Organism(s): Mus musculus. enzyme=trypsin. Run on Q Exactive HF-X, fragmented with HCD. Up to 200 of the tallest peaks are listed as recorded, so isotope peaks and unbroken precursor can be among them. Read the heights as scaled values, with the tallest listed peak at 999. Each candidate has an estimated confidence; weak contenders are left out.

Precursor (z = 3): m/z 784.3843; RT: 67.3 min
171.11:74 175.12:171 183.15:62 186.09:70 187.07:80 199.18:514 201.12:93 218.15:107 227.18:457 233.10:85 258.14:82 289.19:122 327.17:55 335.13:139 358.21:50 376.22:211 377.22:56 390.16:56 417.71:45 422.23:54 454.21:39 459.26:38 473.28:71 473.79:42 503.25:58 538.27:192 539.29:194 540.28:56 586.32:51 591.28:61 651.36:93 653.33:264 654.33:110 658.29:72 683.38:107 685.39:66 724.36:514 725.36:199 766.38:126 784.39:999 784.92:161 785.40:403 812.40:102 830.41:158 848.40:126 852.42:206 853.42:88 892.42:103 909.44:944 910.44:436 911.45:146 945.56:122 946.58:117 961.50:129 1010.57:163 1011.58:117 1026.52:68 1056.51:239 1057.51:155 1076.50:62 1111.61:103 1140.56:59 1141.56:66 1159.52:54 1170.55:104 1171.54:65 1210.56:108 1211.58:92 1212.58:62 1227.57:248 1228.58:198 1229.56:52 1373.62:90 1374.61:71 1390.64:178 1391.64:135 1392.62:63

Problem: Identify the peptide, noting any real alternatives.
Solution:
- ILMTSSASGIYGNFGQANYSAAK | 99%

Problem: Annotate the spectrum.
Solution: y2 (218.15), y3 (289.19), y4 (376.22), y5 (539.29), y6 (653.33), y6(2+) (327.17), y7 (724.36), y8 (852.42), y9 (909.44), y10 (1056.51), y11 (1170.55), y12 (1227.57), y13 (1390.64), b2 (227.18), b3 (358.21), b4 (459.26), b10 (961.50), y2-17 (201.12), y8-18(2+) (417.71), y9-17 (892.42), y13-17 (1373.62), b9-18 (830.41), a2 (199.18), prec(3+) (784.39), int(GI) (171.11), int(GQ) (186.09), int(MT) (233.10), int(YGN) (335.13), y4 isotope (377.22), y6 isotope (654.33), y7 isotope (725.36), y8 isotope (853.42), y9 isotope (910.44), y9 2nd isotope (911.45), y10 isotope (1057.51), y12 isotope (1228.58), y13 isotope (1391.64)

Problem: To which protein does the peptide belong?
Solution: Peroxisomal multifunctional enzyme type 2 (Hsd17b4, P51660), residues 146 to 168.

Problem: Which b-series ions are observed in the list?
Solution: b2, b3, b4 and b10.

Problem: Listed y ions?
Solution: y2, y3, y4, y5, y6, y7, y8, y9, y10, y11, y12 and y13.

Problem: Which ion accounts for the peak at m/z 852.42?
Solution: Assignment for m/z 852.42: y8, i.e. the last 8 residues (QANYSAAK), charge 1+.